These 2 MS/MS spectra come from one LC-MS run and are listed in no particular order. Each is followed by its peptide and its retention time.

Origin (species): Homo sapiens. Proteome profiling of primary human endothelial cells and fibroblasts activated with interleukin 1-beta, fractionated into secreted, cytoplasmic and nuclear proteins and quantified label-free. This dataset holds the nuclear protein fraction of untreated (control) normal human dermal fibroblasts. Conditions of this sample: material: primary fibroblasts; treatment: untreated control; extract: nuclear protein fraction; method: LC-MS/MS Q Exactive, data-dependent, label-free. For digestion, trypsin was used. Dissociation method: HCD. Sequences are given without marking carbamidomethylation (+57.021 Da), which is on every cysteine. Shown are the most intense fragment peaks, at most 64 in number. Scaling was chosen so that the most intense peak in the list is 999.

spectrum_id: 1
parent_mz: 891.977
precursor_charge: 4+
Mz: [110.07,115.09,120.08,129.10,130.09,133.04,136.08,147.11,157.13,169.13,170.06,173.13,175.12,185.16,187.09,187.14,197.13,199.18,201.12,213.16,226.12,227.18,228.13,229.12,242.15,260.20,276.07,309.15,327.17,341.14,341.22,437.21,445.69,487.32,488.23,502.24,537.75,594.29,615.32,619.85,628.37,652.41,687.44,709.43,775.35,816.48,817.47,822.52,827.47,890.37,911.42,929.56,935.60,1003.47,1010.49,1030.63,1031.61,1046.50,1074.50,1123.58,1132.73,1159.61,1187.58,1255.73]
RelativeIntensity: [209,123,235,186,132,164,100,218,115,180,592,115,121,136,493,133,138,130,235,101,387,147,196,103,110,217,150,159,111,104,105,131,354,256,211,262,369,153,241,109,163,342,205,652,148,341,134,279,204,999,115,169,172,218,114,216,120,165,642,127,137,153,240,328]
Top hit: NRGSSLCDIAILVVDIM[+15.9949]HGLEPQTIESINLLK
Confidence: very strong
Other contenders: none
Identified fragments: 147.11 = y1, 260.20 = y2, 187.14 = y3^2, 487.32 = y4, 687.44 = y6, 816.48 = y7, 929.56 = y8, 1030.63 = y9, 1255.73 = y11, 628.37 = y11^2, 502.24 = b5, 615.32 = b6, 775.35 = b7, 890.37 = b8, 445.69 = b8^2, 1003.47 = b9, 1074.50 = b10, 537.75 = b10^2, 1187.58 = b11, 594.29 = b11^2, 129.10 = y1-18, 130.09 = y1-17, 619.85 = y11-17^2, 1046.50 = a10, 173.13 = int(SL-28), 185.16 = int(LV-28), 199.18 = int(IL-28), 201.12 = int(SL), 213.16 = int(LV), 226.12 = int(PQ), 227.18 = int(IL), 228.13 = int(IN), 229.12 = int(DI), 276.07 = int(CD), 341.22 = int(INL), 437.21 = int(HGLE), 110.07 = immonium H, 133.04 = immonium C(cam)
tR = 236.4 min

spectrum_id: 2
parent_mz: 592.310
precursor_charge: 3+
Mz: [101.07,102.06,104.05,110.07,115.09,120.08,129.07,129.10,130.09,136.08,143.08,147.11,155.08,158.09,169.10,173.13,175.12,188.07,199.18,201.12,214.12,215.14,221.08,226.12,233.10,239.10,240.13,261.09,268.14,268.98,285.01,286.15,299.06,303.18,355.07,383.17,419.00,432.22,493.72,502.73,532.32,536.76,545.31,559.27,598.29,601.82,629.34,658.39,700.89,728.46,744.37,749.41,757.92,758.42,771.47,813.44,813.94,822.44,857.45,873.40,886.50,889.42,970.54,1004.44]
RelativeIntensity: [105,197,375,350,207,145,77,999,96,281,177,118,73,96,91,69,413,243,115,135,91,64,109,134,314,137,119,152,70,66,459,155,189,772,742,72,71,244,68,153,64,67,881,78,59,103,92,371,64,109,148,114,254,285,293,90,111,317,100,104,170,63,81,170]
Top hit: MENERTKDLIIEQR
Confidence: very strong
Other contenders: none
Identified fragments: 175.12 = y1, 303.18 = y2, 432.22 = y3, 545.31 = y4, 658.39 = y5, 771.47 = y6, 886.50 = y7, 757.92 = y12^2, 822.44 = y13^2, 261.09 = b2, 889.42 = b7, 1004.44 = b8, 502.73 = b8^2, 559.27 = b9^2, 158.09 = y1-17, 286.15 = y2-17, 749.41 = y12-17^2, 813.44 = y13-18^2, 493.72 = b8-18^2, 233.10 = a2, 101.07 = immonium Q, 102.06 = immonium E, 104.05 = immonium M, 758.42 = y12^2+i, 813.94 = y13-18^2+i
tR = 17.9 min